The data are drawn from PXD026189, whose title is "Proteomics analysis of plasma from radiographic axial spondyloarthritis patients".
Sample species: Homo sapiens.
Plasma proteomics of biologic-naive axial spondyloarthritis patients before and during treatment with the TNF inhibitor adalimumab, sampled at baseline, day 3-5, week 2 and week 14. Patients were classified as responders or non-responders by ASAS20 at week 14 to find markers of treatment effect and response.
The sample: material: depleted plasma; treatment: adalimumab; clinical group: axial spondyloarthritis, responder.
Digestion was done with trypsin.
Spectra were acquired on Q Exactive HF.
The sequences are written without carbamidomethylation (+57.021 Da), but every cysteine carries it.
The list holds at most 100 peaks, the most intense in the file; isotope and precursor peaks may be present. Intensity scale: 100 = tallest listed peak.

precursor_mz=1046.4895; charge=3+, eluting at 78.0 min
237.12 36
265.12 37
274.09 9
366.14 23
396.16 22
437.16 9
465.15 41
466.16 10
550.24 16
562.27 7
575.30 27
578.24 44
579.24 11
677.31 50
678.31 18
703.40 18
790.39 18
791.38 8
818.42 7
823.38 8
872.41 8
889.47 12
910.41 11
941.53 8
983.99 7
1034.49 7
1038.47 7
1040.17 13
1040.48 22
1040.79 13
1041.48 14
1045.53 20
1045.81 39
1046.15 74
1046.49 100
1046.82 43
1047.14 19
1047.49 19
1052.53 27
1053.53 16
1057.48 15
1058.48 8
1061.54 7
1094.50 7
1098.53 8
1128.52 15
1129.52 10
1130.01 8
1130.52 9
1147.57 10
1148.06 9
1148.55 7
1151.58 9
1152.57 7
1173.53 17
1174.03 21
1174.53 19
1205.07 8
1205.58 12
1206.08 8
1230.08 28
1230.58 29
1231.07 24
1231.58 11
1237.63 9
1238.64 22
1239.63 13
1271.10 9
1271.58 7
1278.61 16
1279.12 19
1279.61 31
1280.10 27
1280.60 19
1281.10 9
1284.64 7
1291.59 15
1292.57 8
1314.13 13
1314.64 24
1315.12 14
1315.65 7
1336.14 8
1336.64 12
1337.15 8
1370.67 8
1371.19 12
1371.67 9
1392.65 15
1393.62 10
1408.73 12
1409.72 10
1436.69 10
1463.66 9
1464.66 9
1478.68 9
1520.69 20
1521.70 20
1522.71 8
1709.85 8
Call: TYMLAFDVN(deam)DEKN(deam)WGLSVYADKPETTK
Confidence in the match: 60%
Lower-ranked matches: TYMLAFDVNDEKN(deam)WGLSVYADKPETTK with an M+1 precursor (confidence 20%); something unlisted (confidence 20%)
Deamidation and a 13C precursor both add about 1 Da.
Observed mass: 3136.447 Da
Ions assigned, taking the likeliest candidate: 237.12 a2+, 265.12 b2+, 396.16 b3+, 562.27 b5-H2O+, 575.30 y5+, 703.40 y6+, 818.42 y7+, 889.47 y8+, 983.99 y17++, 1034.49 b18-H2O++, 1038.47 b9-H2O+, 1040.48 parent-H2O+++, 1046.49 parent+++, 1046.82 parent+++ 13C, 1052.53 y9+, 1053.53 y9+ 13C, 1151.58 y10+, 1238.64 y11+, 1239.63 y11+ 13C, 1315.12 y23++, 1371.67 y24++, 1408.73 y13+, 1709.85 y15+